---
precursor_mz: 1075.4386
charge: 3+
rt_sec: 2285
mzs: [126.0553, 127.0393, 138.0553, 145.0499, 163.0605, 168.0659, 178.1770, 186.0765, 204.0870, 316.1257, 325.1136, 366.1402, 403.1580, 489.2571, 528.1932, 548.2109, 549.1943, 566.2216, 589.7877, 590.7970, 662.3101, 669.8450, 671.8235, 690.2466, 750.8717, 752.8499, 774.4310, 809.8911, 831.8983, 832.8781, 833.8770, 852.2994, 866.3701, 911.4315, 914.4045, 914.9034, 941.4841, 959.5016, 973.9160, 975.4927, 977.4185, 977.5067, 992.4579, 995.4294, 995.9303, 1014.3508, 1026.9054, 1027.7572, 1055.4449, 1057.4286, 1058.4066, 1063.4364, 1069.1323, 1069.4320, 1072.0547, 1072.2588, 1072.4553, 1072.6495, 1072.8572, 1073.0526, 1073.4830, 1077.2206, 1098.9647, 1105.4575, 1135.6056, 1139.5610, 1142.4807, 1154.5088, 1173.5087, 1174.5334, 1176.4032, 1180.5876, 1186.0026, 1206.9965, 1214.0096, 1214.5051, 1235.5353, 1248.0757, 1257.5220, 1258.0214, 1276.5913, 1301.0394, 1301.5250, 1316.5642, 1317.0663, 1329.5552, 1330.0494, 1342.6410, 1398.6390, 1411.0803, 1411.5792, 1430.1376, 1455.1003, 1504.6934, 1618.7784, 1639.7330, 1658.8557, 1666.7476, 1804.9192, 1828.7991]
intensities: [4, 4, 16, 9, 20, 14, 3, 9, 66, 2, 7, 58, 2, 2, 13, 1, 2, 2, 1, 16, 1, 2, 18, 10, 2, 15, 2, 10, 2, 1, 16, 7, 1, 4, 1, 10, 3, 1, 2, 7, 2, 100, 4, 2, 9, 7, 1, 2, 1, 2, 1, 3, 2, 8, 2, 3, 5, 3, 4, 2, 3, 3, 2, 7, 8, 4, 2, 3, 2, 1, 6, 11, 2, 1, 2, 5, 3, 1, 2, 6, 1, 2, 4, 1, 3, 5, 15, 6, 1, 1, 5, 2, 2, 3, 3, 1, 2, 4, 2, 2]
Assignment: SGGNSYGSSGSSSYNTGSHGGYGTGSGGSSSYQ(+0.98)GK
ID confidence: 0.65
Other possibilities: anything else (confidence 0.35)
Observed mass: 3223.294 Da
Peak assignments: 1330.0494 y29++, 1069.4320 prec-H2O+++, 1258.0214 y27++, 1214.5051 y26++, 1411.5792 y30++, 1301.5250 y28++, 1142.4807 y24++, 1455.1003 y31++, 973.9160 y21++, 1098.9647 y23++, 1186.0026 y25++, 566.2216 b6, 1173.5087 y13, 549.1943 b6-NH3, 403.1580 b5, 316.1257 b4, 548.2109 b6-H2O, 866.3701 y19++, 1055.4449 y22++

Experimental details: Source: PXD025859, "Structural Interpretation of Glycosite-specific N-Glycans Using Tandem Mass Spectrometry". Proteins reduced (DTT), alkylated (iodoacetamide), trypsin digested twice, desalted on C18/HLB; intact glycopeptides enriched by Oasis MAX and/or ZIC-HILIC in different orders; some treated with exoglycosidases; LC-MS/MS on Orbitrap Fusion Lumos with stepped collision energy. Experimental condition: organism: Mus musculus; material: brain; treatment: sialidase. Protein digestion was performed with trypsin. MS2 spectra: HCD, acquired on Orbitrap Fusion Lumos.